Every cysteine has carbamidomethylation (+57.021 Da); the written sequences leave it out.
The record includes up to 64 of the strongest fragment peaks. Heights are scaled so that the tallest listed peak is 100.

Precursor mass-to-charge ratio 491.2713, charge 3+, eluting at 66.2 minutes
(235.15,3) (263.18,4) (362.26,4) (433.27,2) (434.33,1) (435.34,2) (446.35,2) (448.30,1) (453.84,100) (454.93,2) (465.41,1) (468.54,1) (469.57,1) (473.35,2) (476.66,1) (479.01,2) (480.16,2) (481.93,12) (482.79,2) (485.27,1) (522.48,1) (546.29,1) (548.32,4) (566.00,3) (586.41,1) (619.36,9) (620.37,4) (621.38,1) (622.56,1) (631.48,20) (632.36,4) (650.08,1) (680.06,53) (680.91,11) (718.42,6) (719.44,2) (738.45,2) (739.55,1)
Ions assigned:
y12^3: 453.84
y12^2: 680.06
y11^2: 631.48
y10^2: 566.00
Peptide: IPMSPAIKNEIMK - 0.99
Modifications: none
Formula: C65H114N16O18S2
Calculated monoisotopic mass: 1470.7938 Da
Precursor error: -1.2 ppm
Matched intensity: 65%
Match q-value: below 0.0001
Observed mass: 1470.792 Da

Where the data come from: Origin (species): Magallana gigas. Conditions of this sample: material: gill mitochondria; extract: phosphoprotein-enriched mitochondrial proteins. Protease: trypsin. Fragmentation: CID. Fragment tolerance: 0.5 m/z.